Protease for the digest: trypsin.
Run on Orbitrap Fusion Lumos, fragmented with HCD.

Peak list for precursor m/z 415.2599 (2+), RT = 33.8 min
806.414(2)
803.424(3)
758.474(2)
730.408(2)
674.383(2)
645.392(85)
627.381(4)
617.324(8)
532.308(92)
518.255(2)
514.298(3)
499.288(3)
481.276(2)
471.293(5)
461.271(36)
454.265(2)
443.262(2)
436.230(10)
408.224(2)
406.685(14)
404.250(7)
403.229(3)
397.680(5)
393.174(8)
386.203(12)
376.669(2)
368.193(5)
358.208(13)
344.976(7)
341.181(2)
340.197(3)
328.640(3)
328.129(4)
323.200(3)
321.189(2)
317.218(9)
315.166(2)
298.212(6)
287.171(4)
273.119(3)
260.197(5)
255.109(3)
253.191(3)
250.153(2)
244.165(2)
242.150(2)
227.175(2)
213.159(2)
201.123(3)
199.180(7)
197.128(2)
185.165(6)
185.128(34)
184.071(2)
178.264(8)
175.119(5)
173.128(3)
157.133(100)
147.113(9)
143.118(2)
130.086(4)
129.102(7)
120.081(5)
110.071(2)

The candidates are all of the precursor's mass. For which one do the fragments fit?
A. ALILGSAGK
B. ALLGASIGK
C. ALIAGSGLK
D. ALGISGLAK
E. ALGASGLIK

C fits best. Matched b and y ions: 7 for A, 9 for B, 11 for C, 7 for D and 7 for E.

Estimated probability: 99%
Annotated peaks: 129.102 [y1-H2O] | 130.086 [y1-NH3] | 147.113 [y1] | 157.133 [a2] | 185.128 [b2] | 199.180 [LI-CO internal] | 227.175 [LI internal] | 242.150 [IAG internal] | 260.197 [y2] | 273.119 [AGSG internal] | 298.212 [b3] | 315.166 [GSGL internal] | 317.218 [y3] | 323.200 [y7++] | 404.250 [y4] | 443.262 [y5-H2O] | 461.271 [y5] | 514.298 [y6-H2O] | 532.308 [y6] | 627.381 [y7-H2O] | 645.392 [y7] | 758.474 [y8]